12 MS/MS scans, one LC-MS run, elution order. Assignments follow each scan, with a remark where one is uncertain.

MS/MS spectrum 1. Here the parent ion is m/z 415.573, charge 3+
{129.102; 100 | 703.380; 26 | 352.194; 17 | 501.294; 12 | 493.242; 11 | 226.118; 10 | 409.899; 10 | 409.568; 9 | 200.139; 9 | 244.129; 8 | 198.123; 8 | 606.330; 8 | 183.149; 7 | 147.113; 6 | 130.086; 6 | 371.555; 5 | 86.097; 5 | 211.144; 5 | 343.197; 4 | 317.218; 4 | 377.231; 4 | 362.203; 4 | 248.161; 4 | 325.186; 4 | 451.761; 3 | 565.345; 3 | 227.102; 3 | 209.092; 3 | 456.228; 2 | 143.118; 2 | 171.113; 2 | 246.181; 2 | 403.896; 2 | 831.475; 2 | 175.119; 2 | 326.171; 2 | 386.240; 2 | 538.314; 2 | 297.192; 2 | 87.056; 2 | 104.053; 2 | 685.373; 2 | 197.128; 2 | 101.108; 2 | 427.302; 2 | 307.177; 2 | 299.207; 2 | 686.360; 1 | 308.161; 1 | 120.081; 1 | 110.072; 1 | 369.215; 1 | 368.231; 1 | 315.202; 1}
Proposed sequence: N[+0.9840]KVAKPLMNTK [99%]
Calculated monoisotopic mass: 1243.6958 Da
Explained intensity: 88%
Measured neutral mass: 1243.697 Da
Residues whose order the peaks leave open: none
Peak labels: y1 +K at 147.113, y2 +T at 248.161, y3 +N at 362.203, y4 +M at 493.242, y5 +L at 606.330, y6 +P at 703.380, y6++ at 352.194, y7 +K at 831.475, y8++ +A at 451.761, y9++ +V at 501.294, y10++ +K at 565.345, y10+++ at 377.231, b2 +N[+0.9840]K at 244.129, b3 +V at 343.197, y1-H2O at 129.102, y1-NH3 at 130.086, y6-H2O at 685.373, y6-NH3 at 686.360, b2-H2O at 226.118, b2-NH3 at 227.102, b3-H2O at 325.186, b3-NH3 at 326.171, a3 at 315.202, parent-H2O+++ at 409.568, parent-NH3+++ at 409.899, int. VA-CO at 143.118, int. VA at 171.113, int. PL-CO at 183.149, int. AK at 200.139, int. PL at 211.144, int. AKP at 297.192, int. KVA at 299.207, int. KVAK at 427.302, int. PLMN at 456.228, imm. L/I at 86.097, imm. N at 87.056, imm. K at 101.108, imm. M at 104.053

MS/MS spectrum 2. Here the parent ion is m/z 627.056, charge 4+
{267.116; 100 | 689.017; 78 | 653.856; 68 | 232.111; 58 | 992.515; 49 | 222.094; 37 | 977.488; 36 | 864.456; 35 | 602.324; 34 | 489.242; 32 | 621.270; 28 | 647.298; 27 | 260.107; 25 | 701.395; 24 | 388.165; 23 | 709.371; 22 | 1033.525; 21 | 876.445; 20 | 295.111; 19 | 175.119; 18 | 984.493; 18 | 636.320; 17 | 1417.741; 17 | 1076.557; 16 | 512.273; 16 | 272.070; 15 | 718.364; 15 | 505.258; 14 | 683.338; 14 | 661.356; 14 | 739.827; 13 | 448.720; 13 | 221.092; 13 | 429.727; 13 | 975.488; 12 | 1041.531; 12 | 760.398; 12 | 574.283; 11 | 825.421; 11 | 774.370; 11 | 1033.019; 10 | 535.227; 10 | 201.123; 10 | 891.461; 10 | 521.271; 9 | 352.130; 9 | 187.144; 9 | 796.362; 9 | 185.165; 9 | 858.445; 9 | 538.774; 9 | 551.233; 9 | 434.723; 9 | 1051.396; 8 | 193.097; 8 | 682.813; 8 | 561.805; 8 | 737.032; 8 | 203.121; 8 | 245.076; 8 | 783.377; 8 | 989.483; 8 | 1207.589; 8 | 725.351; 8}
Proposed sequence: MYGSPGEGGHLPLMVTSQQEKEK at M+2 [99%]
Calculated monoisotopic mass: 2502.1883 Da
Explained intensity: 38%
Measured neutral mass: 2504.195 Da (M+2 peak)
Residues whose order the peaks leave open: M1-Y2, G6-E7, G8-L11, P12-L13, S17-Q18, Q19-K23
Peak labels: y5 at 661.356, y7 +SQ at 876.445, y8 +T at 977.488, y8++ at 489.242, y9 +V at 1076.557, y9++ at 538.774, y10 +M at 1207.589, y12 +PL at 1417.741, y12++ at 709.371, y16++ at 891.461, y18++ +GE at 984.493, y19++ +P at 1033.019, y19+++ at 689.017, y21+++ +GS at 737.032, b2 +MY at 295.111, b3 +G at 352.130, y18-H2O++ at 975.488, a2 at 267.116, int. PGEGGH at 535.227, y19++ iso1 at 1033.525

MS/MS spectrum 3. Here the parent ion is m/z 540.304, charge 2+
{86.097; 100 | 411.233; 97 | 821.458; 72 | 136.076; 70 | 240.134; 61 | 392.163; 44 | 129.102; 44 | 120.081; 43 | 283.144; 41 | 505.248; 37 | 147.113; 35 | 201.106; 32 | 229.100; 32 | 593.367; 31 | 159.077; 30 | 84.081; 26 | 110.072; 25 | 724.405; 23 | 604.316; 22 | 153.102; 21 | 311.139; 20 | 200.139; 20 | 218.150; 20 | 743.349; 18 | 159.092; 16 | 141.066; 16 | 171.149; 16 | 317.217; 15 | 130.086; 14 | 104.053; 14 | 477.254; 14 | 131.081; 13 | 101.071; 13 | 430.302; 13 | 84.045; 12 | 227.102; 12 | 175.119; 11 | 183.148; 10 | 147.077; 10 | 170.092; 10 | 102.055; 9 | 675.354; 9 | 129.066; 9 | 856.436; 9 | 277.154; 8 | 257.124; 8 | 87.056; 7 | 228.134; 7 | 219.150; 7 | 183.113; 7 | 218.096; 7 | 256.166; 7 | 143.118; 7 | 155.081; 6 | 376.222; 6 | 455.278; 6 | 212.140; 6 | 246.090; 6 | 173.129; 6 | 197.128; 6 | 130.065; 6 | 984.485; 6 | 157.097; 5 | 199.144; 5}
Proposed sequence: ASVPMYLVAK at M+1 [99%]
Calculated monoisotopic mass: 1077.5893 Da
Explained intensity: 68%
Measured neutral mass: 1078.593 Da (M+1 peak)
Residues whose order the peaks leave open: A1-S2
Peak labels: y1 +K at 147.113, y2 +A at 218.150, y3 +V at 317.217, y4 +L at 430.302, y5 +Y at 593.367, y6 +M at 724.405, y7 +P at 821.458, y7++ at 411.233, b2 +AS at 159.077, y1-H2O at 129.102, y1-NH3 at 130.086, y2-H2O at 200.139, b2-H2O at 141.066, b3-H2O at 240.134, a2 at 131.081, int. VP at 197.128, int. PM-CO at 201.106, int. PM at 229.100, int. YL at 277.154, int. YLV at 376.222, int. PMY at 392.163, int. PMYL at 505.248, int. PMYLV at 604.316, int. PMYLVA at 675.354, imm. K-NH3 at 84.081, imm. L/I at 86.097, imm. M at 104.053, imm. Y at 136.076

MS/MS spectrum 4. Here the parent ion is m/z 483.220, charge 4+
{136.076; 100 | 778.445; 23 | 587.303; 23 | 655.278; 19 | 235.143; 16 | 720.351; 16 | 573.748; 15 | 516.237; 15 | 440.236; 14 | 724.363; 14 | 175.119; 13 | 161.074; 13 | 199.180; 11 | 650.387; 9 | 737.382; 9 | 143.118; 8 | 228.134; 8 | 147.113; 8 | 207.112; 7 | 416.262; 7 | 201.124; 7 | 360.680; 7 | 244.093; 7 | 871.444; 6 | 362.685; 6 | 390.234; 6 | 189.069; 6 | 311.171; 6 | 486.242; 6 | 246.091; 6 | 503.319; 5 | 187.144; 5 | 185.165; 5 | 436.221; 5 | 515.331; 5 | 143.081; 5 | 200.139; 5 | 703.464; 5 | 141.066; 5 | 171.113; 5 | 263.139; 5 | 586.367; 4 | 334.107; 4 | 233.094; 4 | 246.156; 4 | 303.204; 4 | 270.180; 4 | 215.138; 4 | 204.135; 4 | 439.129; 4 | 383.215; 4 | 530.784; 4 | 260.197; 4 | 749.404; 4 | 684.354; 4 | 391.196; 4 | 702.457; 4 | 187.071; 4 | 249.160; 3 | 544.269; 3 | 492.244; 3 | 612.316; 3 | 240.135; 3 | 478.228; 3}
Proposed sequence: VYADGIYDC[+57.0215]FHFGHAR at M+2 [99%]
Calculated monoisotopic mass: 1926.8472 Da
Explained intensity: 51%
Measured neutral mass: 1928.851 Da (M+2 peak)
Residues whose order the peaks leave open: V1-Y2, A3-I6
Peak labels: y1 +R at 175.119, y2 +A at 246.156, y3 +H at 383.215, y4 +G at 440.236, y5 +F at 587.303, y6 +H at 724.363, y6++ at 362.685, y7++ +F at 436.221, y8++ +C[+57.0215] at 516.237, y9++ +D at 573.748, y10++ +Y at 655.278, b2 +VY at 263.139, a2 at 235.143, int. GI-CO at 143.118, int. GI at 171.113, int. AD at 187.071, int. ADG at 244.093, int. YDC[+57.0215] at 439.129, imm. Y at 136.076

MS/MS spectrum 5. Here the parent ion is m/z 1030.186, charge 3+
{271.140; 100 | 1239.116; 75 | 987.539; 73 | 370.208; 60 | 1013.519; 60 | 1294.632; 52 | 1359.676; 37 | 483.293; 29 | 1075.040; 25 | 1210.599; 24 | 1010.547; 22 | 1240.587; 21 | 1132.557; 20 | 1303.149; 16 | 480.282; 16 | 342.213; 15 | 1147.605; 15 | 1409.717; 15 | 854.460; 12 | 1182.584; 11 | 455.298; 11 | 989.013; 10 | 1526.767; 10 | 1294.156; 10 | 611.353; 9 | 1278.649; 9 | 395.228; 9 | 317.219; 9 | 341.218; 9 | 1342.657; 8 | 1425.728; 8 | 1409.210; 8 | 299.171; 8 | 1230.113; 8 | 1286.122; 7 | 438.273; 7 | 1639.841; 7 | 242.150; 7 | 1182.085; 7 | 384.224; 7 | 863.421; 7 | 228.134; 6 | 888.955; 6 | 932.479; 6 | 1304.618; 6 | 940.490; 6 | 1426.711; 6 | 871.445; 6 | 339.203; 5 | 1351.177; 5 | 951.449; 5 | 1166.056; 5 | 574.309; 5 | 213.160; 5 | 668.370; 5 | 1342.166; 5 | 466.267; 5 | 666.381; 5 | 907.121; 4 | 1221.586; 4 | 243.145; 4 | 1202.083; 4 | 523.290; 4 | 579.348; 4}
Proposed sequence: AAQVLQGGVDGDLSHLTFMHGVSTSVYGLK at M+1 [99%]
Calculated monoisotopic mass: 3086.5495 Da
Explained intensity: 74%
Measured neutral mass: 3087.536 Da (M+1 peak)
Residues whose order the peaks leave open: A1-Q3, G11-D12, G21-V22, G28-K30
Peak labels: y3 +GLK at 317.219, y4 +Y at 480.282, y5 +V at 579.348, y6 +S at 666.381, y7++ +T at 384.224, y8 +S at 854.460, y10 +GV at 1010.547, y11 +H at 1147.605, y11++ at 574.309, y12 +M at 1278.649, y13 +F at 1425.728, y14 +T at 1526.767, y15 +L at 1639.841, y16++ +H at 888.955, y17++ +S at 932.479, y18++ +L at 989.013, y20++ +GD at 1075.040, y21++ +D at 1132.557, y22++ +V at 1182.085, y23++ +G at 1210.599, y24++ +G at 1239.116, y25++ +Q at 1303.149, y26++ +L at 1359.676, y27++ +V at 1409.210, b3 +AAQ at 271.140, b4 +V at 370.208, b5 +L at 483.293, b6 +Q at 611.353, b7 +G at 668.370, y23-NH3++ at 1202.083, y24-H2O++ at 1230.113, y26-NH3++ at 1351.177, b5-NH3 at 466.267, b14-NH3 at 1294.632, a3 at 243.145, a4 at 342.213, a5 at 455.298, int. VL at 213.160, int. QV at 228.134, int. LQ at 242.150, int. AQV at 299.171, int. QVL at 341.218, y22++ iso1 at 1182.584, y27++ iso1 at 1409.717

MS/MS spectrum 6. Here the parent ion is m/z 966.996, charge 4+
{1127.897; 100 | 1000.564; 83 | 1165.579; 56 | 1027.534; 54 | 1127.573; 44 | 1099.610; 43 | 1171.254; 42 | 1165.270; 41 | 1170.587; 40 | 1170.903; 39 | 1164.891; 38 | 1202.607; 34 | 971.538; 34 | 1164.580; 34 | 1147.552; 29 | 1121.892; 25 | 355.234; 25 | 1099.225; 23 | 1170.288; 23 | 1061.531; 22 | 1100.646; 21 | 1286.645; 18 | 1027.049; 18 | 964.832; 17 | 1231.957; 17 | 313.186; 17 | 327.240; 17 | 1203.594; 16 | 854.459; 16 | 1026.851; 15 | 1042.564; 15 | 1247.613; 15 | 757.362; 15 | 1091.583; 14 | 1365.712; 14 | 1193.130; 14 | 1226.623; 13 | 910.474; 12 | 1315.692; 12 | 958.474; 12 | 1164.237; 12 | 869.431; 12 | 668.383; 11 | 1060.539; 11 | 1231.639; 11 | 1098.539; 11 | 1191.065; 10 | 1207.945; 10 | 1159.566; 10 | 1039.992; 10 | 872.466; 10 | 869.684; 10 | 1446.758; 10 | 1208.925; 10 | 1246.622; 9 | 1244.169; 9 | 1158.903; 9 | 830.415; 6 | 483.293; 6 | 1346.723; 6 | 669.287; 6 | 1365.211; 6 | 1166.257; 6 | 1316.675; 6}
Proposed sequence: AVALQSNTWYDQTGFKPAAYISDHVVPEASKDLLK at M+2 [70%]; alternatively AVALQSN[+0.9840]TWYDQTGFKPAAYISDHVVPEASKDLLK at M+1 [15%]; alternatively other [15%]
Measured neutral mass: 3863.955 Da (M+2 peak)
Peak labels (top candidate): y9 at 1000.564, y12++ +HVV at 668.383, y19++ at 1027.049, y22++ +GFK at 1193.130, y25++ +DQT at 1365.211, y25+++ at 910.474, y26++ +Y at 1446.758, y26+++ at 964.832, y27+++ +W at 1026.851, y28+++ +T at 1060.539, y29+++ +N at 1098.539, y30+++ +S at 1127.573, y32+++ +LQ at 1207.945, y33+++ +A at 1231.639, b4 at 355.234, b5 +Q at 483.293, b32+++ at 1164.237, a4 at 327.240, int. ALQ at 313.186, b32+++ iso1 at 1164.580, y25++ iso1 at 1365.712

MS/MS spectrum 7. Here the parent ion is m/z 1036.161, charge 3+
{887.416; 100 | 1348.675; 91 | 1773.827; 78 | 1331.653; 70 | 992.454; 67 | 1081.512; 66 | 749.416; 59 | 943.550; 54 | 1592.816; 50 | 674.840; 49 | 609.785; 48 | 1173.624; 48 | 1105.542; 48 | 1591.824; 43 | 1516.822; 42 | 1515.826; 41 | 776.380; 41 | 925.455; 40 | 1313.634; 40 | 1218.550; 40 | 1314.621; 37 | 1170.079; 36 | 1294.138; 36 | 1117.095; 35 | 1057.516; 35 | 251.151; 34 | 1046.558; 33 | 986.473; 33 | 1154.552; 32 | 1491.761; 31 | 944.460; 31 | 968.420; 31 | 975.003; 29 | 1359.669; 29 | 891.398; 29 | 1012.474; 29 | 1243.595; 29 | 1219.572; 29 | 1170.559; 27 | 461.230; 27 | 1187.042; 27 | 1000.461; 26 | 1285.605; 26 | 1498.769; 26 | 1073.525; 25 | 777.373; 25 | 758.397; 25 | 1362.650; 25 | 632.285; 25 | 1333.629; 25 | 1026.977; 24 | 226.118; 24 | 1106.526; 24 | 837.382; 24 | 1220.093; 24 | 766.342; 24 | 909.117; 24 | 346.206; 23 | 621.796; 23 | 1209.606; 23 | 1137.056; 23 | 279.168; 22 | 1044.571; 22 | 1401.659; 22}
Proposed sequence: KMDEYVAMLHLPTFDAHLTDLSDDQAK at M+2 [99%]
Calculated monoisotopic mass: 3103.4631 Da
Explained intensity: 39%
Measured neutral mass: 3105.461 Da (M+2 peak)
Residues whose order the peaks leave open: K1-V6, P12-D15, L21-D23, Q25-K27
Peak labels: y3 +QAK at 346.206, y4 +D at 461.230, y7 +LSD at 776.380, y8 +D at 891.398, y9 +T at 992.454, y10 +L at 1105.542, y11++ +H at 621.796, y12 +A at 1313.634, y16 at 1773.827, y16++ at 887.416, y18++ +HL at 1012.474, y21++ +AML at 1170.079, b6 at 766.342, b7 +A at 837.382, b8 +M at 968.420, b9 +L at 1081.512, b10 +H at 1218.550, b10++ at 609.785, b11 +L at 1331.653, b17++ at 1000.461, b11-NH3 at 1314.621

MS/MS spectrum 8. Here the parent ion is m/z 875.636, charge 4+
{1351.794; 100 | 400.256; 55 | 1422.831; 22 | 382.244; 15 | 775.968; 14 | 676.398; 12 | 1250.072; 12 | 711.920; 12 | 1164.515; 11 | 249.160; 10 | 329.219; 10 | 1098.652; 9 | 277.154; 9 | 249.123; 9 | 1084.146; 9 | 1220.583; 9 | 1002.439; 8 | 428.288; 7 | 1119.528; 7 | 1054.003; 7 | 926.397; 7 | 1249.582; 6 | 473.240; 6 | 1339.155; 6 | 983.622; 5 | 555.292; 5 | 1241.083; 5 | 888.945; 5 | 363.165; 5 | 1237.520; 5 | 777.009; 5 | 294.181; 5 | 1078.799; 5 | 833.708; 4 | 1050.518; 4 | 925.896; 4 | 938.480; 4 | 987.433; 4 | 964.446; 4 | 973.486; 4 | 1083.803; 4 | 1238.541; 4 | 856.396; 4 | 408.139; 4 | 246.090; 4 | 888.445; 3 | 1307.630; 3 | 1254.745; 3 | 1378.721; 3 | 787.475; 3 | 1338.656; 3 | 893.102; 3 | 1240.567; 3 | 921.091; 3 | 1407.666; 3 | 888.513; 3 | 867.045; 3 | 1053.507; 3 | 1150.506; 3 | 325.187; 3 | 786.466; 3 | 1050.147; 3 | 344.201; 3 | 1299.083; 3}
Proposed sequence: TFNMDEYVGLPKDHPESYHSYMWDNFFK at M+2 [90%]
Calculated monoisotopic mass: 3496.5169 Da
Explained intensity: 18%
Measured neutral mass: 3498.515 Da (M+2 peak)
Residues whose order the peaks leave open: T1-F2, M4-Y7, G9-L10, P11-H14, P15-H19, W23-D24, N25-F26, F27-K28
Peak labels: y2 +FK at 294.181, y4 +NF at 555.292, y6 +WD at 856.396, y7 +M at 987.433, y8 +Y at 1150.506, y9 +S at 1237.520, y14++ at 925.896, y18++ at 1164.515, y20++ +GL at 1249.582, y21++ +V at 1299.083, y26+++ at 1083.803, b2 +TF at 249.123, b3 +N at 363.165, y2-NH3 at 277.154, y20-H2O++ at 1240.567, y14++ iso1 at 926.397, y26+++ iso1 at 1084.146

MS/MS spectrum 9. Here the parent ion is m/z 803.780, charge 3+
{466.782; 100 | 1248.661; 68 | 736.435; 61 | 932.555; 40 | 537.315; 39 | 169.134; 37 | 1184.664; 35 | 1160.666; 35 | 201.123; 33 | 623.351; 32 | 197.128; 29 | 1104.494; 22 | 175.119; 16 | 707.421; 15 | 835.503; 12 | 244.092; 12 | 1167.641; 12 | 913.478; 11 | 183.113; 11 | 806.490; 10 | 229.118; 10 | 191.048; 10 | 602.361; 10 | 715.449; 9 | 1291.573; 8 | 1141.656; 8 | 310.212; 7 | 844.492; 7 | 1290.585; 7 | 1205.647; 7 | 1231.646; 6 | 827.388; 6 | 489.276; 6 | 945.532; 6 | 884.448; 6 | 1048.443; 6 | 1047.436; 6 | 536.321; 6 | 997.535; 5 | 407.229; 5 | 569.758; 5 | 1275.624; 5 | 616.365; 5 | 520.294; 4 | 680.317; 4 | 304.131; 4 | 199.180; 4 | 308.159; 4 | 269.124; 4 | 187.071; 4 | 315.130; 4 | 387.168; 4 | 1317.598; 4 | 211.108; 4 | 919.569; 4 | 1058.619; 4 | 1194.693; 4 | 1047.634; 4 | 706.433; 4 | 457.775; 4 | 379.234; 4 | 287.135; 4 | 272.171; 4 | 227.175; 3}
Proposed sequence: EMAIDNKLLGQFQLVGIPPAPR at M+2 [70%]; alternatively other [30%]
Measured neutral mass: 2408.318 Da (M+2 peak)
Peak labels: y1 +R at 175.119, y2 +P at 272.171, y5 +PPA at 537.315, y7 +GI at 707.421, y8 +V at 806.490, y9 +L at 919.569, y10 +Q at 1047.634, y11 +F at 1194.693, y5-NH3 at 520.294, a3 at 304.131

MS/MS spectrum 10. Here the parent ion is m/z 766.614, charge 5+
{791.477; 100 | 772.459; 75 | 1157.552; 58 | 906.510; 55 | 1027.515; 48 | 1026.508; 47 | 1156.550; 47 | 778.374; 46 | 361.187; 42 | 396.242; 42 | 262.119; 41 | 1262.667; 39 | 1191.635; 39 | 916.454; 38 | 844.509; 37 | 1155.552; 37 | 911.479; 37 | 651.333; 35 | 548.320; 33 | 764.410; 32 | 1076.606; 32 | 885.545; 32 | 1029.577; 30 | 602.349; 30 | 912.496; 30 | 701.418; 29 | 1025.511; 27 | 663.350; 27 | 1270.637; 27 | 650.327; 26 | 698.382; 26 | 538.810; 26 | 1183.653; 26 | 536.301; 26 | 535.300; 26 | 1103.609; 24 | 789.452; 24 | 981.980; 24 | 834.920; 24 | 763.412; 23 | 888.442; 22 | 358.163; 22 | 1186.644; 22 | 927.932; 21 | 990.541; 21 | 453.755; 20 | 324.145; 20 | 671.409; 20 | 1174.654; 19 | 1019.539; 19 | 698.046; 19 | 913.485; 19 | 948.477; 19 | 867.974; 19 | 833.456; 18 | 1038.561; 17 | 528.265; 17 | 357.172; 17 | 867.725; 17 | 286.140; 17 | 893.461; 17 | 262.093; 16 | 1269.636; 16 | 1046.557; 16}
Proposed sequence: VFNPSTLEFVNTLPKPHFLGVN[+0.9840]IADGIDPSHLIPK at M+1 [30%]; alternatively VFNPSTLEFVN[+0.9840]TLPKPHFLGVNIADGIDPSHLIPK at M+1 [15%]; alternatively VFNPSTLEFVNTLPKPHFLGVNIADGIDPSHLIPK at M+2 [10%]; alternatively other [45%]
Measured neutral mass: 3828.034 Da (M+1 peak)
Peak labels (top candidate): y7 at 791.477, y7++ at 396.242, y8 +D at 906.510, y8++ at 453.755, y10 +GI at 1076.606, y10++ at 538.810, y11 +D at 1191.635, y12 +A at 1262.667, y22++ at 1183.653, b3 +VFN at 361.187, b8 at 888.442, y22-H2O++ at 1174.654, int. PST at 286.140, int. PSTLE at 528.265, int. PSHLI at 548.320

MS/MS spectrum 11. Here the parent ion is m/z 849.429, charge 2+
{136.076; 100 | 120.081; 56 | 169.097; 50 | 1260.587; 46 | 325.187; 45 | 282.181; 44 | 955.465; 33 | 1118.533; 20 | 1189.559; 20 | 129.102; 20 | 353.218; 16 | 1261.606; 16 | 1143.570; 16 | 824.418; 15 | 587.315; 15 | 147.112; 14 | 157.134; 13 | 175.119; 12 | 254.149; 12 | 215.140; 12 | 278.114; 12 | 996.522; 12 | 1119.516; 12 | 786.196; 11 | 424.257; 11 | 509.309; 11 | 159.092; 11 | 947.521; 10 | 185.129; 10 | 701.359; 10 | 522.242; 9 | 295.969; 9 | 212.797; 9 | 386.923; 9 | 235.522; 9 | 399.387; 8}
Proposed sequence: [+43.0058]-LPAIAAYMSSNEFIK [80%]; alternatively other [20%]
Measured neutral mass: 1696.843 Da
Peak labels: y1 +K at 147.112, y7 at 824.418, y8 +M at 955.465, y9 +Y at 1118.533, y10 +A at 1189.559, y11 +A at 1260.587, b2 +[+43.0058]-LP at 254.149, b3 +A at 325.187, b5 +IA at 509.309, a1 at 129.102, int. AI-CO at 157.134, int. PA at 169.097, int. AI at 185.129, int. PAI at 282.181, int. PAIA at 353.218, int. PAIAA at 424.257, int. PAIAAY at 587.315, imm. F at 120.081, imm. Y at 136.076

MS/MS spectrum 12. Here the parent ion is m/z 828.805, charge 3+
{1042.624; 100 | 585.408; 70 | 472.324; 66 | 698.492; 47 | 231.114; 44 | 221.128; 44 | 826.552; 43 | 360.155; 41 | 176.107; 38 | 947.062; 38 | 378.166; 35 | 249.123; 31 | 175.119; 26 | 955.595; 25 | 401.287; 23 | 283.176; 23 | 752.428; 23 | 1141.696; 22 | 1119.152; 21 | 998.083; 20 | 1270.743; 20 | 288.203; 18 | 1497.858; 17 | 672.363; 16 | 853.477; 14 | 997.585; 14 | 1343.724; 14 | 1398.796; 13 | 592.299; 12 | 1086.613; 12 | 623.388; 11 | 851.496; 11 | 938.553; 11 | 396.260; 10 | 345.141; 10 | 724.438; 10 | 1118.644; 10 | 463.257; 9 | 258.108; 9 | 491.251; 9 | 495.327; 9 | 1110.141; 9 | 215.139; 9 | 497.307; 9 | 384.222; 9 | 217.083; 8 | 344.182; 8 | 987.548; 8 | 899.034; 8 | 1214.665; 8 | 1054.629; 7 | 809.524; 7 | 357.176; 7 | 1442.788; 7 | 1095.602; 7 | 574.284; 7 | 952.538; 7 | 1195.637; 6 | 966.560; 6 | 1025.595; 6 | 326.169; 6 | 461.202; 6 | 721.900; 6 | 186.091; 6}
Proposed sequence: FTEITPK[+57.0215]IVQEVSEQLIALLR [70%]; alternatively other [30%]
Measured neutral mass: 2483.393 Da
Peak labels: y1 +R at 175.119, y2 +L at 288.203, y3 +L at 401.287, y4 +A at 472.324, y5 +I at 585.408, y6 +L at 698.492, y7 +Q at 826.552, y8 +E at 955.595, y9 +S at 1042.624, y10 +V at 1141.696, y11 +E at 1270.743, y12 +Q at 1398.796, y13 +V at 1497.858, y16++ +PK[+57.0215]I at 947.062, y17++ +T at 997.585, y19++ +EI at 1118.644, b2 +FT at 249.123, b3 +E at 378.166, b4 +I at 491.251, b5 +T at 592.299, b8 +PK[+57.0215]I at 987.548, b9 +V at 1086.613, b11 +QE at 1343.724, b11++ at 672.363, b12 +V at 1442.788, b12++ at 721.900, y7-NH3 at 809.524, y9-NH3 at 1025.595, y19-NH3++ at 1110.141, b2-H2O at 231.114, b3-H2O at 360.155, b5-H2O at 574.284, a2 at 221.128, a4 at 463.257, int. IT at 215.139, int. SE at 217.083, int. QE at 258.108, int. PK[+57.0215] at 283.176, int. TEI-H2O at 326.169, int. TEI at 344.182, int. SEQ at 345.141, int. VQE at 357.176, int. TPK[+57.0215] at 384.222, int. PK[+57.0215]I at 396.260, int. PK[+57.0215]IV at 495.327, int. ITPK[+57.0215] at 497.307, int. PK[+57.0215]IVQ at 623.388, int. PK[+57.0215]IVQE at 752.428, y17++ iso1 at 998.083, y19++ iso1 at 1119.152

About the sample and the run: Organism: Nematostella vectensis. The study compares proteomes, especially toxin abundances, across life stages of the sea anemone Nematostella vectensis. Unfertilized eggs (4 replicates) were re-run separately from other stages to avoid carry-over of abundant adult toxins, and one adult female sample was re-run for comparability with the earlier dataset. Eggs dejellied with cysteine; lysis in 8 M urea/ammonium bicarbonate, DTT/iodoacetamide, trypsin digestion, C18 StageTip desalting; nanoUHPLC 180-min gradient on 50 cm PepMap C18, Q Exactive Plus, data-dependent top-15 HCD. enzyme=trypsin. Precursors were fragmented using HCD.